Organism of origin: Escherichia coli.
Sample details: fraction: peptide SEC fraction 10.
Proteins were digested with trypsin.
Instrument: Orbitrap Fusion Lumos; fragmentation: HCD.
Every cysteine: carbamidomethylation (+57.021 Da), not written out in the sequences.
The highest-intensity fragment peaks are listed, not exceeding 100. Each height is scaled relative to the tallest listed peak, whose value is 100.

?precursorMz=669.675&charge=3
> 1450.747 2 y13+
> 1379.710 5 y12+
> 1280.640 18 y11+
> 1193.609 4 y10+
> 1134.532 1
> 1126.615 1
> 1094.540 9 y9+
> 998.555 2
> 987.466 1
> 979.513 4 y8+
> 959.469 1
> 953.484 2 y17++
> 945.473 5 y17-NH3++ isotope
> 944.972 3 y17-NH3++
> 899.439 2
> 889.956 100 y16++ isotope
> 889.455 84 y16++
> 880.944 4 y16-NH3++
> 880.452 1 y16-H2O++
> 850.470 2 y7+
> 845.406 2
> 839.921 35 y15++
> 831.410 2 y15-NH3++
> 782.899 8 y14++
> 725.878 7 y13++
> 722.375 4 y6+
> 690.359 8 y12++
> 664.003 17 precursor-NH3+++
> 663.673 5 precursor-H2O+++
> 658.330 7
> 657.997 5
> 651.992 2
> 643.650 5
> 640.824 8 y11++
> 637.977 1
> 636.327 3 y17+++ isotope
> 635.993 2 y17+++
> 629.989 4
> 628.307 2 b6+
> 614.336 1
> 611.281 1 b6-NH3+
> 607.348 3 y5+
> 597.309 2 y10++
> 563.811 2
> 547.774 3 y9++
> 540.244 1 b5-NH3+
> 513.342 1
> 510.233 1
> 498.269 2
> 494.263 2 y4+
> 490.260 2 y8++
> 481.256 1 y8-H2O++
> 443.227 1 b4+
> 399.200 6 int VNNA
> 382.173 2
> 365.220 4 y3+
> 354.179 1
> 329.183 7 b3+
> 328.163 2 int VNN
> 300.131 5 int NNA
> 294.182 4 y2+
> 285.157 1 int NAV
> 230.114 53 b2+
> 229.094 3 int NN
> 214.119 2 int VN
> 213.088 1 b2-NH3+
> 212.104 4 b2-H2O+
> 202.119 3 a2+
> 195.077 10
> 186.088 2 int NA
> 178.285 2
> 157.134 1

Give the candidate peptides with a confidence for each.
TQVNNAVSVDEKDIEAFK, 0.99